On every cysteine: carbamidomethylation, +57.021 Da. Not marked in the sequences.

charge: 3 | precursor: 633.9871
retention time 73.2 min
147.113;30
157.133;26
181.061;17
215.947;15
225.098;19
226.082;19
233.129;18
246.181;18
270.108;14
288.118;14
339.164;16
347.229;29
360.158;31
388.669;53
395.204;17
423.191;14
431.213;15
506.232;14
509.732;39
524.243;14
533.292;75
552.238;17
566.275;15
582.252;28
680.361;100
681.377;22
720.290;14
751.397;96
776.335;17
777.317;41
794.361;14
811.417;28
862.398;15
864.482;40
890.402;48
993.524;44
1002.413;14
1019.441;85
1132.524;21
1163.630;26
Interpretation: QNLEDHGIELAFGETVK
How sure: 0.99
Other contenders: none found
Molecular formula: C83H130N22O29; Calculated monoisotopic mass: 1898.9374 Da; Backbone bonds with an ion: 9 of 16; Measured neutral mass: 1898.939 Da; Stretches of unproven order: Q1-H6, G7-I8, G13-E14
Assignments: y6 at 680.361; y7 at 751.397; b9-NH3 at 1019.441; y5 at 533.292; b7-H2O^2+ at 388.669; b8-NH3 at 890.402; y9 at 993.524; b7-NH3 at 777.317; y8 at 864.482; b9-H2O^2+ at 509.732; b6-H2O^2+ at 360.158; y1 at 147.113; y3 at 347.229; b5-H2O at 582.252; y11 at 1163.630; b10-NH3 at 1132.524; b2-H2O at 225.098; b2-NH3 at 226.082; y2 at 246.181; b7-H2O at 776.335; b3-NH3 at 339.164; b10-H2O^2+ at 566.275; internal GET-H2O at 270.108; internal GET at 288.118; b6-NH3 at 720.290

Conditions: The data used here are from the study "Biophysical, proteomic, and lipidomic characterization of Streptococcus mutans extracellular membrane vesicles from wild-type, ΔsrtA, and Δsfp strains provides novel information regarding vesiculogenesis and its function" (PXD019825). Taxonomy: Streptococcus mutans serotype C. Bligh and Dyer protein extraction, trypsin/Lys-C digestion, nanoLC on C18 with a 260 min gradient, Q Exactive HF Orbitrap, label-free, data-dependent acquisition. Sample details: material: cytoplasmic membrane; medium: Terleckyj defined medium; genotype: wild type. Proteolysis was carried out with trypsin. Spectra were acquired on Q Exactive HF.